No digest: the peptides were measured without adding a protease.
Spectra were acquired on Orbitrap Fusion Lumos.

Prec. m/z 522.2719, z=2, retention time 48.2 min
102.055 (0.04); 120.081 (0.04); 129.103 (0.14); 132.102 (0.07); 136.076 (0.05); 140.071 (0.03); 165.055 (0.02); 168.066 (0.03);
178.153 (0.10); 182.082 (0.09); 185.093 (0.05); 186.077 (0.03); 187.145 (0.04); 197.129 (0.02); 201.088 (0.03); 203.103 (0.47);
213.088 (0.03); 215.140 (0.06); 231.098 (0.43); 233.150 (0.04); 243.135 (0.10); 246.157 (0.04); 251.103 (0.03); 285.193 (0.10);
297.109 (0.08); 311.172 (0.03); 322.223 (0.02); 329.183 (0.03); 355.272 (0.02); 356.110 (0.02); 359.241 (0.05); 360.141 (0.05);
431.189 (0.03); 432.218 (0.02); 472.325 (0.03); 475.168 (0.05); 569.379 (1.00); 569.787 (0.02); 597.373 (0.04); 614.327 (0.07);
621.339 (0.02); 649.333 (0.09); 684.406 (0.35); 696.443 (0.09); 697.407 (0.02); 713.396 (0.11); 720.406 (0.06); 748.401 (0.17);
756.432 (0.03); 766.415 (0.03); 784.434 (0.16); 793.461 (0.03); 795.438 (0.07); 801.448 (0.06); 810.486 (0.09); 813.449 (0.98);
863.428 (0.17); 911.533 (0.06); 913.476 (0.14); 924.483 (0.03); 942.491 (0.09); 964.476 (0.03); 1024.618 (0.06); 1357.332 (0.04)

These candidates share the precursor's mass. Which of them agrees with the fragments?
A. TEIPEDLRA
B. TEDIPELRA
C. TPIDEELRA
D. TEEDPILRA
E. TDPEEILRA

Result: D, TEEDPILRA.

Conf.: 99%
Ions assigned: 246.157 (y2), 359.241 (y3), 472.325 (y4), 569.379 (y5), 285.193 (y5(2+)), 684.406 (y6), 813.449 (y7), 942.491 (y8), 231.098 (b2), 360.141 (b3), 475.168 (b4), 795.438 (y7-H2O), 924.483 (y8-H2O), 213.088 (b2-H2O), 203.103 (a2), 102.055 (imm(E))
Probable co-eluting peptide: KLINQVNTI, charge 2, m/z 521.82; its peaks: 132.102 (y1), 233.150 (y2), 355.272 (b3), 597.373 (b5), 696.443 (b6), 801.448 (y7), 810.486 (b7), 911.533 (b8)